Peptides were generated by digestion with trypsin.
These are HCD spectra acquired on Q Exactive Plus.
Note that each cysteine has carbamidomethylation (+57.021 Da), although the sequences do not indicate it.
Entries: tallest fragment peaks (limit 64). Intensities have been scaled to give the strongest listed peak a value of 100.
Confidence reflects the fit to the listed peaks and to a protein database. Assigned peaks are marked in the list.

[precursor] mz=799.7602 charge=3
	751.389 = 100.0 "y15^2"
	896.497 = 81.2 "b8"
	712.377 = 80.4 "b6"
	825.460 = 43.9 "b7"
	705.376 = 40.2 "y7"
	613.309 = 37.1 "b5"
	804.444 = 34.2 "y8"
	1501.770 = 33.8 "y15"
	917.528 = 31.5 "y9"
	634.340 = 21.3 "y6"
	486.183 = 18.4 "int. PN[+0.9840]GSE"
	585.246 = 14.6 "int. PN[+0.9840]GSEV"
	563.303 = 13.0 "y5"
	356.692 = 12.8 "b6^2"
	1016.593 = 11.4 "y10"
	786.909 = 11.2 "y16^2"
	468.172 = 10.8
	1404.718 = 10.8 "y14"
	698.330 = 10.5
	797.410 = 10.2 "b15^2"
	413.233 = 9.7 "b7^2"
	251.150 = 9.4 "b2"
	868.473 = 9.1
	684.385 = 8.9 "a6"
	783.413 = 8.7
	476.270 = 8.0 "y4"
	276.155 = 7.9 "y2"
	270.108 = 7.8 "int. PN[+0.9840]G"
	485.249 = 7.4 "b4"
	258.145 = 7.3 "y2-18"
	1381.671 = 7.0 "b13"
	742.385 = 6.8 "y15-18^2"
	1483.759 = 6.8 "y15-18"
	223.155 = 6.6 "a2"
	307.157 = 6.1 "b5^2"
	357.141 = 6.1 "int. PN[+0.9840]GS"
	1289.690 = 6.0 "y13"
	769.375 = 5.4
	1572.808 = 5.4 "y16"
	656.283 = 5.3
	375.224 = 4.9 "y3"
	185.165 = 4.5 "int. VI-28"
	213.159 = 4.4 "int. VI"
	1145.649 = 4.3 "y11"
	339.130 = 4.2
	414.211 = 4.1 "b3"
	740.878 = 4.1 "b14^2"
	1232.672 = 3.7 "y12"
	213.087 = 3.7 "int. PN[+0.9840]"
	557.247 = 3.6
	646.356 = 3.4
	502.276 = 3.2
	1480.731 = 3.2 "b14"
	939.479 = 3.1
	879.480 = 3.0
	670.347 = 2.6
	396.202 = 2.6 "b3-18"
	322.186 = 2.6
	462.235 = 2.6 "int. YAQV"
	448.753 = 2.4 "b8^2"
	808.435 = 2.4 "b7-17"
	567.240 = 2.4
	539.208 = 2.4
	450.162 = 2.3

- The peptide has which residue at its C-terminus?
  Lysine (K)

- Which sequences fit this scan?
  HIYAQVIAPN[+0.9840]GSEVLVAASTVEK
Posterior probability: 99%

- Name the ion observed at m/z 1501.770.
  The ion y15 accounts for m/z 1501.770: the last 15 residues (PNGSEVLVAASTVEK), charge 1+.

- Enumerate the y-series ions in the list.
  y2, y3, y4, y5, y6, y7, y8, y9, y10, y11, y12, y13, y14, y15 and y16.